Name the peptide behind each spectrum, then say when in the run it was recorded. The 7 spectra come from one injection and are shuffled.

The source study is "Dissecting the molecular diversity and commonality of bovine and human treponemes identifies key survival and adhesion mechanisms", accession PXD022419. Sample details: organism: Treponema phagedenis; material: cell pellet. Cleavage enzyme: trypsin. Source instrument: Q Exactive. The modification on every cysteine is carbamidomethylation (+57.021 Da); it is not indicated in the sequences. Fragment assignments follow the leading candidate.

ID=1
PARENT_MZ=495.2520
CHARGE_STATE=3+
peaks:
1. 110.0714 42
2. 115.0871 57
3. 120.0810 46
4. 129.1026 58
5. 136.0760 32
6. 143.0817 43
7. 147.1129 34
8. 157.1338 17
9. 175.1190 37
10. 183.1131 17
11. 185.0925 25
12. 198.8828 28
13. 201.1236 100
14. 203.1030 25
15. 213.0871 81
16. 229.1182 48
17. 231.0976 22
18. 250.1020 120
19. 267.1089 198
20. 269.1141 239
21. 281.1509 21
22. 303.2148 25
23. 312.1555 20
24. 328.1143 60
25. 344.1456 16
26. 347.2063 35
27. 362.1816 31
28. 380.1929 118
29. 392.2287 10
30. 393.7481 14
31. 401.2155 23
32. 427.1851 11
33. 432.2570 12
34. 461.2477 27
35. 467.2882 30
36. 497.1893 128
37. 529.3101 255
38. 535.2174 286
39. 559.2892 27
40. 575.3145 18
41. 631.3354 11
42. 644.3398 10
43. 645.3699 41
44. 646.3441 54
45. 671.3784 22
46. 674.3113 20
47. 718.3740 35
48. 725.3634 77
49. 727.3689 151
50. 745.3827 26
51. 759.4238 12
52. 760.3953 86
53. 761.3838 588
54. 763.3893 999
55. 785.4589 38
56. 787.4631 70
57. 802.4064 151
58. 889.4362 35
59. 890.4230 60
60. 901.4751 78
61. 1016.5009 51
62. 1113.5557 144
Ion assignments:
m/z 529.3101: y4
m/z 727.3689: y6-H2O
m/z 802.4064: y7
m/z 1113.5557: y10
m/z 901.4751: y8
m/z 129.1026: y1-H2O
m/z 115.0871: a2
m/z 1016.5009: y9
m/z 143.0817: b2
m/z 147.1129: y1
m/z 745.3827: y6
m/z 303.2148: y2
m/z 432.2570: y3
m/z 644.3398: y5
Candidates, best first:
1. AAIDPDVGTDPERK [very high]
RT: 29.2 min

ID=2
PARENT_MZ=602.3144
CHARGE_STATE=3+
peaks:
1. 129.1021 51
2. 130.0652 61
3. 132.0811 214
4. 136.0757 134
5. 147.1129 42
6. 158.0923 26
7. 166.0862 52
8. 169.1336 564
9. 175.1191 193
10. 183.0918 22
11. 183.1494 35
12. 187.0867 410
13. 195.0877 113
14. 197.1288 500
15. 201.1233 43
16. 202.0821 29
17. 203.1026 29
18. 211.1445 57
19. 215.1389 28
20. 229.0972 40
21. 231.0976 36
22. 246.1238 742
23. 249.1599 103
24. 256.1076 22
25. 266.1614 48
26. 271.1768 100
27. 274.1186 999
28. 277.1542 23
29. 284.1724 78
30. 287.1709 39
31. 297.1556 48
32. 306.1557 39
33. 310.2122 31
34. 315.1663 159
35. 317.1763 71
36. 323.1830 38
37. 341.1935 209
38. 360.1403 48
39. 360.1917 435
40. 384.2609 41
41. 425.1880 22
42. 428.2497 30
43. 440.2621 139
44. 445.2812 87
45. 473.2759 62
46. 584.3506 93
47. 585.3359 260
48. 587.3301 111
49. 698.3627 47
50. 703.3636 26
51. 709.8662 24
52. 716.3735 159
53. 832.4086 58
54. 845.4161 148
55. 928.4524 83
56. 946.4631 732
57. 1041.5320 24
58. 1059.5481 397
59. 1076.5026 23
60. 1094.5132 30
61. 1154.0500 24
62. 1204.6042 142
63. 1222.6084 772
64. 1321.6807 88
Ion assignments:
m/z 274.1186: b2
m/z 1222.6084: y10
m/z 246.1238: a2
m/z 946.4631: y8
m/z 169.1336: int(PV-CO)
m/z 197.1288: int(PV)
m/z 360.1917: int(PVY)
m/z 1059.5481: y9
m/z 341.1935: y3
m/z 716.3735: y6
m/z 845.4161: y7
m/z 1204.6042: y10-H2O
m/z 440.2621: y4
m/z 136.0757: imm Y
m/z 195.0877: int(GH)
m/z 587.3301: y5
m/z 249.1599: int(YI-CO)
m/z 1321.6807: y11
m/z 928.4524: y8-H2O
m/z 284.1724: y2
m/z 473.2759: int(IPVY)
m/z 211.1445: int(IP)
m/z 129.1021: y1-H2O
m/z 266.1614: y2-H2O
m/z 360.1403: int(TEE)
m/z 698.3627: y6-H2O
m/z 147.1129: y1
m/z 323.1830: y3-H2O
m/z 231.0976: int(TE)
m/z 183.1494: int(IP-CO)
m/z 310.2122: int(IPV)
m/z 203.1026: int(TE-CO)
m/z 215.1389: int(IT)
m/z 703.3636: int(PVYITE)
m/z 709.8662: y12²⁺
m/z 1041.5320: y9-H2O
m/z 277.1542: int(YI)
m/z 256.1076: b2-H2O
Candidates, best first:
1. SWIPVYITEEFVGHK [very high]
RT: 71.4 min

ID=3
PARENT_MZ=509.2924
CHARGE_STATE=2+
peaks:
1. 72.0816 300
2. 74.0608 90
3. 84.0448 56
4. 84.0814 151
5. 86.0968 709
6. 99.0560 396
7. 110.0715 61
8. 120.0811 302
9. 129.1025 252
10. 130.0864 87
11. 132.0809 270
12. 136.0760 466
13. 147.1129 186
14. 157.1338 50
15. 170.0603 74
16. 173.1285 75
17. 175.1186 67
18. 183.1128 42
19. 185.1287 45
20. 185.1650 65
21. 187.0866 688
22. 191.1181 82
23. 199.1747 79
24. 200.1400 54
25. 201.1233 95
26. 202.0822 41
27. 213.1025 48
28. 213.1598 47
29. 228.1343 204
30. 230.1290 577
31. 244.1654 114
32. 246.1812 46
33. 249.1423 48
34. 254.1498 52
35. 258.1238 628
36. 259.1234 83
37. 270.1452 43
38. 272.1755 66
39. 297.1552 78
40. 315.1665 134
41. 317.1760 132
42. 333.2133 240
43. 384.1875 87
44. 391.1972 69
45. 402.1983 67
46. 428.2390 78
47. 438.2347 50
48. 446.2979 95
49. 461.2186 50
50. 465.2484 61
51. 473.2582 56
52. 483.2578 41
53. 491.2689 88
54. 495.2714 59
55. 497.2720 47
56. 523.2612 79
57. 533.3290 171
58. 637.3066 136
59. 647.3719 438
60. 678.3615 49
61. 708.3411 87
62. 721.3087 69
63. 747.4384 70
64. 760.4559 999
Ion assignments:
m/z 760.4559: y7
m/z 86.0968: imm L/I
m/z 258.1238: b2
m/z 230.1290: a2
m/z 647.3719: y6
m/z 72.0816: imm V
m/z 129.1025: y1-H2O
m/z 333.2133: y3
m/z 228.1343: int(LN)
m/z 147.1129: y1
m/z 533.3290: y5
m/z 84.0814: imm K-NH3
m/z 315.1665: int(LNS)
m/z 446.2979: y4
m/z 201.1233: int(SL)
m/z 130.0864: y1-NH3
m/z 297.1552: int(LNS-H2O)
m/z 173.1285: int(SL-CO)
m/z 402.1983: int(NSLS)
m/z 200.1400: int(LN-CO)
m/z 246.1812: y2
m/z 183.1128: int(SL-H2O)
m/z 202.0822: int(NS)
Candidates, best first:
1. AWLNSLSVK [very high]
RT: 51.0 min

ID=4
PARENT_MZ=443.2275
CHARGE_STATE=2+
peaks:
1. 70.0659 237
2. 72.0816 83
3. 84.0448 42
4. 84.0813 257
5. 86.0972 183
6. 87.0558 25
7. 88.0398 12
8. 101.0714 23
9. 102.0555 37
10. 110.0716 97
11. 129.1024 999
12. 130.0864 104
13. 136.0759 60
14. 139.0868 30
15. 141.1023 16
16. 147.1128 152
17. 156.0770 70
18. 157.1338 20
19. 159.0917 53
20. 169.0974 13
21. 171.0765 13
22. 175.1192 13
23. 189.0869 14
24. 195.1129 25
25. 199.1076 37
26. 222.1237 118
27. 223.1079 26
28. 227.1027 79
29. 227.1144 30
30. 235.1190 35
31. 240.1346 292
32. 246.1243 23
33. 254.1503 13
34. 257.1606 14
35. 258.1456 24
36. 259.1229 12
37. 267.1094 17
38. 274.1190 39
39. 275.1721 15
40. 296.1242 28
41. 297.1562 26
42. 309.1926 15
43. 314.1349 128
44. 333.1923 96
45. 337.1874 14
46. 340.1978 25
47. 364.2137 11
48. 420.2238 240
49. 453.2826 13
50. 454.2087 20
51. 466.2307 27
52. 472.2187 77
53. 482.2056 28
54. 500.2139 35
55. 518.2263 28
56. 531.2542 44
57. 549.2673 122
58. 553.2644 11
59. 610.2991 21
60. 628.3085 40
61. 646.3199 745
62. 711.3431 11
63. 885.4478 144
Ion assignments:
m/z 129.1024: y1-H2O
m/z 646.3199: y5
m/z 240.1346: b2
m/z 84.0813: imm K-NH3
m/z 420.2238: y3
m/z 70.0659: imm P
m/z 147.1128: y1
m/z 885.4478: precursor
m/z 314.1349: int(PES)
m/z 549.2673: y4
m/z 222.1237: b2-H2O
m/z 130.0864: y1-NH3
m/z 333.1923: y2
m/z 227.1027: int(PE)
m/z 159.0917: imm W
m/z 531.2542: y4-H2O
m/z 84.0448: a1
m/z 628.3085: y5-H2O
m/z 274.1190: int(SW)
m/z 102.0555: imm E
m/z 199.1076: int(PE-CO)
m/z 500.2139: int(PESW)
m/z 296.1242: int(PES-H2O)
m/z 466.2307: b4
m/z 223.1079: b2-NH3
m/z 101.0714: imm Q
m/z 246.1243: int(SW-CO)
m/z 309.1926: a3
m/z 337.1874: b3
m/z 553.2644: b5
Candidates, best first:
1. (pyro)-QKPESWK [very high]
RT: 25.7 min

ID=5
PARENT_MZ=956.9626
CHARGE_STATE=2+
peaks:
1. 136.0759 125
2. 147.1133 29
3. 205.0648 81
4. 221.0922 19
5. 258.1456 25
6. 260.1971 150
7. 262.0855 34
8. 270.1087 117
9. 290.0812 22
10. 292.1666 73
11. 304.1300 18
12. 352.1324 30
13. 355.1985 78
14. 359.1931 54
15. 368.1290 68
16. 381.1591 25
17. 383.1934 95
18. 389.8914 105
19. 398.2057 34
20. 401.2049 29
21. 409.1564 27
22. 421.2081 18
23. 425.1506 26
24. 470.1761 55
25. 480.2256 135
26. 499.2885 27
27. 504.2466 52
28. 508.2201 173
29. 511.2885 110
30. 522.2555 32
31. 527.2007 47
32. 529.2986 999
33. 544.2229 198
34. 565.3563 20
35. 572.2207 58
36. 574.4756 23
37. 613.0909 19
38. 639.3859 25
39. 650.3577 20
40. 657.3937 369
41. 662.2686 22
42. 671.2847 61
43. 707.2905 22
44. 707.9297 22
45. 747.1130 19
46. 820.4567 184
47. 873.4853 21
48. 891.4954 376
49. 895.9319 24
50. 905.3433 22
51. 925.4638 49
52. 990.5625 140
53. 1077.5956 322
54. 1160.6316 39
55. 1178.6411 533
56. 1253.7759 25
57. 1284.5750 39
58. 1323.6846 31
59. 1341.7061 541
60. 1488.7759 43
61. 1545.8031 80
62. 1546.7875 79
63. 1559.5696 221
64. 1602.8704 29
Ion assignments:
m/z 529.2986: y5
m/z 1341.7061: y12
m/z 1178.6411: y11
m/z 891.4954: y8
m/z 657.3937: y6
m/z 1077.5956: y10
m/z 544.2229: a5
m/z 820.4567: y7
m/z 508.2201: b5-CH4SO
m/z 260.1971: y2
m/z 990.5625: y9
m/z 136.0759: imm Y
m/z 270.1087: int(PGD)
m/z 511.2885: y5-H2O
m/z 383.1934: int(PGDL)
m/z 205.0648: int(GM(ox))
m/z 1545.8031: y14
m/z 292.1666: int(YK)
m/z 368.1290: b3
m/z 671.2847: b6-CH4SO
m/z 572.2207: b5
m/z 359.1931: int(TSVA)
m/z 1488.7759: y13
m/z 1160.6316: y11-H2O
m/z 398.2057: int(KPGD)
m/z 262.0855: int(GM(ox)G)
m/z 1323.6846: y12-H2O
m/z 352.1324: int(M(ox)GF)
m/z 147.1133: y1
m/z 409.1564: int(GM(ox)GF)
m/z 425.1506: b4
m/z 258.1456: int(SVA)
m/z 639.3859: y6-H2O
m/z 905.3433: b8-H2O
m/z 873.4853: y8-H2O
m/z 221.0922: b2
m/z 304.1300: b3-CH4SO
m/z 421.2081: int(SVAY)
Candidates, best first:
1. YGM(ox)GFYTSVAYKPGDLK [very high]
RT: 47.1 min

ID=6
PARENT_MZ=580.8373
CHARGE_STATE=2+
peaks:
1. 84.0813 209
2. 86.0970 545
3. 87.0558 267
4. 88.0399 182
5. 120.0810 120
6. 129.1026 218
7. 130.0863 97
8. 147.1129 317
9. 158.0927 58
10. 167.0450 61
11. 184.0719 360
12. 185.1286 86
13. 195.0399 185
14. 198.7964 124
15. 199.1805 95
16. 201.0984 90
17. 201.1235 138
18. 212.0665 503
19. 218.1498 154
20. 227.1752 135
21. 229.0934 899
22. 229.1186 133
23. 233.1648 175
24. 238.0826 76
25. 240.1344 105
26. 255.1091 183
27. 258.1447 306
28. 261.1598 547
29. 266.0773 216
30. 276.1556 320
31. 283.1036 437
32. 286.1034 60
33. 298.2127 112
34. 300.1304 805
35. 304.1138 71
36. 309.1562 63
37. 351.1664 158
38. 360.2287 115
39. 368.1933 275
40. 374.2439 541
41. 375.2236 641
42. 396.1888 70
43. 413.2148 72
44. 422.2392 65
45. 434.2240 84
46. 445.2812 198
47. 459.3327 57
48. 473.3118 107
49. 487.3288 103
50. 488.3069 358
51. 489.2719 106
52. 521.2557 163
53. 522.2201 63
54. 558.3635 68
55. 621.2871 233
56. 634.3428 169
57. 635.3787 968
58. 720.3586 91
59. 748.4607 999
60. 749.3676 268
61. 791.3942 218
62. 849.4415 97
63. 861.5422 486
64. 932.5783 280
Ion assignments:
m/z 748.4607: y6
m/z 635.3787: y5
m/z 229.0934: b2
m/z 300.1304: b3
m/z 375.2236: y3
m/z 261.1598: int(IF)
m/z 86.0970: imm L/I
m/z 374.2439: int(LIF)
m/z 212.0665: b2-NH3
m/z 861.5422: y7
m/z 283.1036: b3-NH3
m/z 488.3069: y4
m/z 276.1556: y2
m/z 147.1129: y1
m/z 258.1447: y2-H2O
m/z 932.5783: y8
m/z 87.0558: a1
m/z 129.1026: y1-H2O
m/z 84.0813: imm K-NH3
m/z 445.2812: int(ALIF)
m/z 233.1648: int(IF-CO)
m/z 201.1235: int(VE-CO)
m/z 227.1752: int(LI)
m/z 229.1186: int(VE)
m/z 120.0810: imm F
m/z 360.2287: int(FIV)
m/z 298.2127: int(ALI)
m/z 473.3118: int(IFIV)
m/z 489.2719: int(FIVE)
m/z 487.3288: int(LIFI)
m/z 130.0863: y1-NH3
m/z 199.1805: int(LI-CO)
m/z 201.0984: a2
m/z 185.1286: int(AL)
m/z 413.2148: b4
m/z 396.1888: b4-NH3
Candidates, best first:
1. NNALIFIVEK [very high]
Likely interfering peptide: DKYDVVAVVDLSTDAK, charge 3, m/z 579.97; its peaks: y2 218.1498, y4 434.2240, y5 521.2557, b4 522.2201, b5 621.2871, y6 634.3428, b6 720.3586, y7 749.3676, b7 791.3942
RT: 57.5 min

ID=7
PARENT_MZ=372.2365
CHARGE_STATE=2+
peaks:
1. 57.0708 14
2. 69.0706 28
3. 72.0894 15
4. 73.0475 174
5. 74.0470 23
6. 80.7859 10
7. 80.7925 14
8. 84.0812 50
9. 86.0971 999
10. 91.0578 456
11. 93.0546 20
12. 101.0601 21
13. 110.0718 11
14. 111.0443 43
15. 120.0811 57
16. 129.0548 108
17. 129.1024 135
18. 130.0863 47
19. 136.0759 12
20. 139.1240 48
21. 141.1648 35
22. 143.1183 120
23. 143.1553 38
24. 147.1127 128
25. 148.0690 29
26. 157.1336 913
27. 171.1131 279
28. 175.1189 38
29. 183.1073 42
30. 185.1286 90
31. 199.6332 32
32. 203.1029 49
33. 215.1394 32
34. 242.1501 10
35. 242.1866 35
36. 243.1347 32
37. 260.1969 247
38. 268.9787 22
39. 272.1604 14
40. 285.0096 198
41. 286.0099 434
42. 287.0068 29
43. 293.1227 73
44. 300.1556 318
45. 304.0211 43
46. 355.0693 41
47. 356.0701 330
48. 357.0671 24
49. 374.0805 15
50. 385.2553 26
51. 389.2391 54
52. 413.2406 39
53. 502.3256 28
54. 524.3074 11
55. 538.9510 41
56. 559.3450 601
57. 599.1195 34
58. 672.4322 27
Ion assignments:
m/z 86.0971: imm L/I
m/z 157.1336: a2
m/z 559.3450: y5
m/z 300.1556: int(GLE)
m/z 171.1131: int(IG)
m/z 260.1969: y2
m/z 129.1024: y1-H2O
m/z 147.1127: y1
m/z 143.1183: int(IG-CO)
m/z 185.1286: b2
m/z 389.2391: y3
m/z 84.0812: imm K-NH3
m/z 130.0863: y1-NH3
m/z 413.2406: int(IGLE)
m/z 242.1866: y2-H2O
m/z 215.1394: int(LE-CO)
m/z 243.1347: int(LE)
m/z 502.3256: y4
m/z 672.4322: y6
m/z 242.1501: b3
Candidates, best first:
1. AIGLELK [very high]
RT: 41.0 min